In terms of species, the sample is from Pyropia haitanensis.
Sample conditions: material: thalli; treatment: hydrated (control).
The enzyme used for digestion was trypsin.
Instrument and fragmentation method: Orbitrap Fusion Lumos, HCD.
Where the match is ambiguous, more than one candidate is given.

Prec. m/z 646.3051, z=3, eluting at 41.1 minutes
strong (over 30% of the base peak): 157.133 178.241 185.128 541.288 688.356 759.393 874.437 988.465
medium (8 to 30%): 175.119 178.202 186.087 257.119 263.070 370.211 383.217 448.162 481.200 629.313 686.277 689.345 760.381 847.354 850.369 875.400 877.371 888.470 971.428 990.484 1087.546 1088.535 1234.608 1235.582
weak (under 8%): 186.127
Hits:
1) LAANADM(ox)FVNDAFGTAHR | 0.99
Elemental formula: C83H125N25O27S
Bonds covered: 10 of 17
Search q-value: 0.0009
Observed mass: 1935.893 Da
Marked peaks:
- 157.133: a2
- 175.119: y1
- 185.128: b2
- 186.087: int(AN)
- 263.070: int(DM(ox))
- 370.211: b4
- 383.217: y3
- 541.288: y5
- 686.277: b7-NH3
- 688.356: y6
- 759.393: y7
- 850.369: b8
- 971.428: y9-NH3
- 988.465: y9
- 1087.546: y10
- 1234.608: y11